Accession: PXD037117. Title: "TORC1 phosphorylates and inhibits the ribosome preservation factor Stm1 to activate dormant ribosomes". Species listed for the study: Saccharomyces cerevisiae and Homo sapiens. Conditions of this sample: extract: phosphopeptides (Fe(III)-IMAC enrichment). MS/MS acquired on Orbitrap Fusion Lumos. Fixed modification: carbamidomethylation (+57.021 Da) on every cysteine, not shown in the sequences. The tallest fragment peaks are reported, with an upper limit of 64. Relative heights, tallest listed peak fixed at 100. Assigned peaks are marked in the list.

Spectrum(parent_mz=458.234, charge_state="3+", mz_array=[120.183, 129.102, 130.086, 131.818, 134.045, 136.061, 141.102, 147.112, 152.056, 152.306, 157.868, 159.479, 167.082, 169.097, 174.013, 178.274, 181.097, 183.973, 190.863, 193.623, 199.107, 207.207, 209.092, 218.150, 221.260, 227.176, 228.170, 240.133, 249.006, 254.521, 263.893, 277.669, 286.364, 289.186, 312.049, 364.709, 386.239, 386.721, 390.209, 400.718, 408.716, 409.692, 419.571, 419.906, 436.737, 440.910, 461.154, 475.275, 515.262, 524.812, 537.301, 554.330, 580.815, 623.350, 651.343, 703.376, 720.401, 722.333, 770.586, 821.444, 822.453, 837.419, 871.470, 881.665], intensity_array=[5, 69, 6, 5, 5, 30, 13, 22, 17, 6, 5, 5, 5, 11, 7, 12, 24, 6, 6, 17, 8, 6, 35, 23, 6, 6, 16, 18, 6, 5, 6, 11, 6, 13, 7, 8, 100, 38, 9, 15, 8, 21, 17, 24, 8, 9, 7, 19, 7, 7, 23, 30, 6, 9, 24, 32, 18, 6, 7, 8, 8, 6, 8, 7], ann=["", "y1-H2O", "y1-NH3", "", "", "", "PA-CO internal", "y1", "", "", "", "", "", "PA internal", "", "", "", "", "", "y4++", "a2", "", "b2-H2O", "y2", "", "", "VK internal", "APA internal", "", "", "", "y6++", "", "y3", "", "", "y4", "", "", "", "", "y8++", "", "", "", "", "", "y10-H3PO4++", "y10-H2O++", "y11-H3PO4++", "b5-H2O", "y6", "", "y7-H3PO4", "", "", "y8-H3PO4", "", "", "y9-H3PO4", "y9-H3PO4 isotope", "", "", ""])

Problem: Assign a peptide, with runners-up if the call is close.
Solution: EPVKTPS(+79.97)PAPAAK, probability 0.95

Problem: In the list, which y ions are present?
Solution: y1, y2, y3, y4, y6 and y8.

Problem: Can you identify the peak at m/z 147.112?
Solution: The signal at m/z 147.112 corresponds to y1, namely the last residue (K), charge 1+.

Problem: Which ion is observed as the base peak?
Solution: That's y4 at m/z 386.239, in other words the last 4 residues (PAAK), charge 1+.